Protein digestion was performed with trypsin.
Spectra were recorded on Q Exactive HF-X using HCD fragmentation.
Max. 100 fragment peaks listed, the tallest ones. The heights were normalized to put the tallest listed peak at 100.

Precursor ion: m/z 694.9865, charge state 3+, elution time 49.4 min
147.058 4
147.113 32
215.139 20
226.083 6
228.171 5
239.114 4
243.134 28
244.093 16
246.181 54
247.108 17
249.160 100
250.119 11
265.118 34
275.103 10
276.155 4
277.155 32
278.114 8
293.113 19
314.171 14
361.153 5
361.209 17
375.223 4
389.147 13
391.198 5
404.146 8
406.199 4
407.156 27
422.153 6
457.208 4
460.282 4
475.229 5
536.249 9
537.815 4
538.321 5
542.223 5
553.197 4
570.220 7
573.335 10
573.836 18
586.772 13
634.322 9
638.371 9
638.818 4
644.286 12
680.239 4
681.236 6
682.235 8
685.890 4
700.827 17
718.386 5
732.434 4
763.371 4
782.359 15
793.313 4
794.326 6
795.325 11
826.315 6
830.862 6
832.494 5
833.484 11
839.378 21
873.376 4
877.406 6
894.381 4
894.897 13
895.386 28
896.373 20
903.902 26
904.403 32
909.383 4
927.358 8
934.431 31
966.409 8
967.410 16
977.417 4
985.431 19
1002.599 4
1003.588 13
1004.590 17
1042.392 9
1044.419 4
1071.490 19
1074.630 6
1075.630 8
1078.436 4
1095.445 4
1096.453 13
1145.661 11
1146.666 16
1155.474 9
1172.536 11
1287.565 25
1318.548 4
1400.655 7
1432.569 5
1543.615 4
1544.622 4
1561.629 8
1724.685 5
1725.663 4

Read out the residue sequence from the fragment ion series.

From precursor m/z 694.9865 and charge 3+, the neutral mass comes to 2081.938 Da.

y series | from C-terminus | start H2O + H+ (19.018):
y1 147.113: +128.095 = K
y2 246.181: +99.068 = V
y3 361.209: +115.028 = D
y4 460.282: +99.073 = V
y 634.322: +174.040 = an open gap
y 763.371: +129.049 = E
y 877.406: +114.035 = N
y 934.431: +57.025 = G
y 1071.490: +137.059 = H
y 1172.536: +101.046 = T
y 1287.565: +115.029 = D
y 1400.655: +113.090 = L/I
Between the last y ion and the whole peptide (MH+): 682.29 = an open gap

The b ladder begins at 1.007 (a proton) and is read from the N-terminus:
b2 277.155: +276.148 = tentatively L/I + Y, order unknown
b3 406.199: +129.044 = E

Joining the ladders at b 406.199 and y 1400.655: 277.10 = tentatively N + Y, order unknown

What the steps support is (276.148 Da)E(277.10 Da)LDTHGNE(174.040 Da)VDVK; they leave the rest open. L = Leu or Ile.

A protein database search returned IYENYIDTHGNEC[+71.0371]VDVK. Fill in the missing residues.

276.148 = IY (calculated 276.147)
277.10 = NY (calculated 277.106)
174.040 = C[+71.0371] (calculated 174.046)
Peptide mass: 2081.936 Da (calculated).

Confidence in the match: probable, 90%
Peak identities: 147.113: y1; 226.083: internal-EN-H2O; 228.171: y2-H2O; 239.114: internal-TH; 244.093: internal-EN; 246.181: y2; 249.160: a2; 250.119: internal-NY-CO; 265.118: internal-YE-CO; 275.103: internal-YE-H2O; 277.155: b2; 278.114: internal-NY; 293.113: internal-YE; 314.171: internal-VDV; 361.209: y3; 389.147: internal-C[+71.0371]VD; 391.198: internal-NYI; 406.199: b3; 407.156: internal-YEN; 460.282: y4; 536.249: y9++; 570.220: internal-YENY; 586.772: y10++; 634.322: y5; 644.286: y11++; 700.827: y12++; 763.371: y6; 782.359: y13++; 830.862: y14-NH3++; 839.378: y14++; 877.406: y7; 894.381: b7-NH3; 894.897: y15-H2O++; 895.386: y15-NH3++; 903.902: y15++; 904.403: y15++ iso1; 934.431: y8; 985.431: y16++; 1071.490: y9; 1172.536: y10; 1287.565: y11; 1400.655: y12